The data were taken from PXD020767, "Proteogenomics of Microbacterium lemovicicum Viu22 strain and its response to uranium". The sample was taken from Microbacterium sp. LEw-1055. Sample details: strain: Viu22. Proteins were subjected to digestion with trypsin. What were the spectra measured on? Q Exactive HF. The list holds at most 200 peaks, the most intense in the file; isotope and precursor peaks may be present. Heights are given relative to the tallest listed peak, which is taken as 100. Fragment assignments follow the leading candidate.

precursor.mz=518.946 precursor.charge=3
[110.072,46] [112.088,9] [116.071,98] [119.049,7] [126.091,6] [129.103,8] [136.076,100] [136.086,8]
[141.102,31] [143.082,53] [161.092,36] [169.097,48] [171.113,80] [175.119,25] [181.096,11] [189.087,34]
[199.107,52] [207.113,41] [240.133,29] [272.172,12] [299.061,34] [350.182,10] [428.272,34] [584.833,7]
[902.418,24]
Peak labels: 175.119 y1, 272.172 y2, 428.272 y3, 189.087 b2, 161.092 a2, 112.088 R-NH3 immonium
Leading candidate: STPTPAASVISDRPR
Confidence: strong, 90%
Could also be: none
Modified residues: none
Theoretical neutral mass: 1553.8162 Da
Intensity explained: 18%
Precursor neutral mass: 1553.816 Da
Residues whose order the peaks leave open: S1-T2, P3-D12